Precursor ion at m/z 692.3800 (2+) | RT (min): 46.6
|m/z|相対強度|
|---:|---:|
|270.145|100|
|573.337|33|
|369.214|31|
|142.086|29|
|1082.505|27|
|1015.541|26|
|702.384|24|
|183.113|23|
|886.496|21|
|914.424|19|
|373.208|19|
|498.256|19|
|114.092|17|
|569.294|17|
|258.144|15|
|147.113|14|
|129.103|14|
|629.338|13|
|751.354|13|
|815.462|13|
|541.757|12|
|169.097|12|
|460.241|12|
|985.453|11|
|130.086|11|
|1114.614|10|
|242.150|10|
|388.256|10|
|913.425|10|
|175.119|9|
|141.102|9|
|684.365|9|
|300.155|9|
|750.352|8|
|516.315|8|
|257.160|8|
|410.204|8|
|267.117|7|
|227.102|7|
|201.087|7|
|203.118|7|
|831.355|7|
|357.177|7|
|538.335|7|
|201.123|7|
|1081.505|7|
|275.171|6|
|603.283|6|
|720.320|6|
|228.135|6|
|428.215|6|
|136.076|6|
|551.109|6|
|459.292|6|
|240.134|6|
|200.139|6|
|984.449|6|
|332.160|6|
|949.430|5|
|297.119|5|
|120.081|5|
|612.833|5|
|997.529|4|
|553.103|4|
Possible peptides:
1. (ac)-VQVEAIEGGALQK, 99%
PTMs: acetylation on the N-terminus | Molecular formula: C60H102N16O21 | Calculated mass: 1382.7405 Da | Error: +3.5 ppm | Matched intensity: 61% | Bonds covered: 12 of 12 | Source protein: Nucleotide exchange factor SIL1 (SIL1, Q9H173) | Residues: 260-272 | Taxon: Homo sapiens | Neutral mass: 1382.745 Da | Order taken from the database: none
Identified fragments:
- b2, 270.15
- y6, 573.34
- b3, 369.21
- b1, 142.09
- y10, 1015.54
- y7, 702.38
- y9, 886.50
- b4, 498.26
- a1, 114.09
- b5, 569.29
- y2-NH3, 258.14
- y1, 147.11
- y1-H2O, 129.10
- y8, 815.46
- y1-NH3, 130.09
- y11, 1114.61
- a2, 242.15
- y3, 388.26
- y7-H2O, 684.37
- internal-VEA, 300.16
- y5, 516.32
- y2-H2O, 257.16
- internal-EA, 201.09
- internal-QVE, 357.18
- y2, 275.17
- internal-QV, 228.14
- internal-QVEA, 428.22
- y4, 459.29
- internal-QV-CO, 200.14
- y12-H2O++, 612.83
- y10-H2O, 997.53

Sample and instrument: Biological source: Homo sapiens. Protease for the digest: trypsin. Ions fragmented via HCD.